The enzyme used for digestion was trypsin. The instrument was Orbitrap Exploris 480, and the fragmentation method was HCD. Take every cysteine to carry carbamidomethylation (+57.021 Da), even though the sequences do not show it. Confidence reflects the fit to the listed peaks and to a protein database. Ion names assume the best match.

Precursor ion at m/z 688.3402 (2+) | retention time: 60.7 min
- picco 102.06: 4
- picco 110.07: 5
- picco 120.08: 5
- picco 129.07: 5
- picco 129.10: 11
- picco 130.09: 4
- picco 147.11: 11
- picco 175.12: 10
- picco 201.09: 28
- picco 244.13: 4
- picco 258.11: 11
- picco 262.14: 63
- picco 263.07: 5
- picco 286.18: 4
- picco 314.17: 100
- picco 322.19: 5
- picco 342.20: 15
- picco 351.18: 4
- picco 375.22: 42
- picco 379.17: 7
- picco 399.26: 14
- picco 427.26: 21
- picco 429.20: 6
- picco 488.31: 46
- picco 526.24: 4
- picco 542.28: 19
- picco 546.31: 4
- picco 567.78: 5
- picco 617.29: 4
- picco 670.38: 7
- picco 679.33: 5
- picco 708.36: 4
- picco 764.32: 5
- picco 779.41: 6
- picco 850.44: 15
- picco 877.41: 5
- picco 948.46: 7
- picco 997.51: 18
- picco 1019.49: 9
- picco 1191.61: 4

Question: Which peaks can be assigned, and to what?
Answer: 102.06: immonium E, 110.07: immonium H, 120.08: immonium F, 175.12: y1, 322.19: y2, 351.18: a4, 379.17: b4, 526.24: b5, 567.78: y10^2, 679.33: prec-H2O^2, 708.36: y6, 779.41: y7, 850.44: y8, 997.51: y9, 1191.61: y11

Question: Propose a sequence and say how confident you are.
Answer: SPGHFAATVGEFR (prob. 99%)

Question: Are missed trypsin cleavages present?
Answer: No missed sites.

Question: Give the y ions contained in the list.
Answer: y1, y2, y6, y7, y8, y9, y10 and y11.

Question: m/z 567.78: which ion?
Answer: Identity of m/z 567.78: y10^2 - the last 10 residues (HFAATVGEFR), charge 2+.